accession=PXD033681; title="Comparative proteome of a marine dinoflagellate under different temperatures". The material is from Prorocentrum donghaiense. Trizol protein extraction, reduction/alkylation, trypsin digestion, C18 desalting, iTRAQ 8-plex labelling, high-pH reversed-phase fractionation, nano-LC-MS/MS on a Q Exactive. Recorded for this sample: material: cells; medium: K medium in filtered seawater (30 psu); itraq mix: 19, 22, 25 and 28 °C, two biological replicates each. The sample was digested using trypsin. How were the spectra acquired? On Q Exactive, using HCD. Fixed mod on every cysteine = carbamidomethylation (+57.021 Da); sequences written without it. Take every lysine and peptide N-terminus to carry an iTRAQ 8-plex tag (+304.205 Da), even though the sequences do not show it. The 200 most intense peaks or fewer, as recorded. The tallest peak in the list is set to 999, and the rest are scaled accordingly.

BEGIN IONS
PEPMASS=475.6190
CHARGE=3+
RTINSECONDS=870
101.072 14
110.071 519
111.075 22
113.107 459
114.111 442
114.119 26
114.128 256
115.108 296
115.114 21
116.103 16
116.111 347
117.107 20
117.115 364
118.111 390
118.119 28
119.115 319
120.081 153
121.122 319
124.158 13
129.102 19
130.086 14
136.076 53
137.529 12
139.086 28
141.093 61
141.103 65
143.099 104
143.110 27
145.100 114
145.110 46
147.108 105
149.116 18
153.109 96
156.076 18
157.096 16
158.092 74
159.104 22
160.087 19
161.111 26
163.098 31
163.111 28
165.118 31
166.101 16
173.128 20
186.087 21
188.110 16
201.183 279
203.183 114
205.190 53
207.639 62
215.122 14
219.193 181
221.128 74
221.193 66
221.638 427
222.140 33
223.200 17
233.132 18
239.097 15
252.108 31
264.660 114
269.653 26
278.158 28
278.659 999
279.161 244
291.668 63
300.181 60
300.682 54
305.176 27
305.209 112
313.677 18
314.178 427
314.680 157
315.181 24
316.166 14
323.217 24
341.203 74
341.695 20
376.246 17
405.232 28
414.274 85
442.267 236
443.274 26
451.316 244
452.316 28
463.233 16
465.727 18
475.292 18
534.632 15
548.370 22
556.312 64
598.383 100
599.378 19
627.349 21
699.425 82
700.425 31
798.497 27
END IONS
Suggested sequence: HNAVTFK (prob. 95%)
Modifications: only the fixed ones | Calculated mass: 1423.8397 Da | Precursor error: -3.2 ppm | Intensity explained: 71% | Bond coverage: 6 of 6 | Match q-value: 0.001 | Protein match: Uncharacterized protein (PCOR1329_LOCUS5462, A0ABN9PS39) | Measured neutral mass: 1423.835 Da
Peak annotations: 278.66 b2(2+), 110.07 Imm-H, 113.11 reporter, 114.11 reporter, 221.64 b1(2+), 314.18 b3(2+), 118.11 reporter, 117.12 reporter, 116.11 reporter, 119.12 reporter, 121.12 reporter, 115.11 reporter, 279.16 b2(2+) isotope, 451.32 y1, 442.27 b1, 314.68 b3(2+) isotope, 305.21 tag ion, 598.38 y2, 414.27 a1, 699.43 y3, 158.09 NA-CO internal, 556.31 b2, 222.14 b1(2+) isotope, 700.43 y3 isotope, 452.32 y1 isotope, 118.12 reporter, 405.23 b5-H2O(2+), 305.18 b3-H2O(2+), 798.50 y4, 443.27 b1 isotope, 269.65 b2-H2O(2+), 114.12 reporter, 315.18 b3(2+) 2nd isotope, 111.08 Imm-H isotope, 186.09 NA internal, 627.35 b3, 115.11 reporter, 117.11 reporter, 116.10 reporter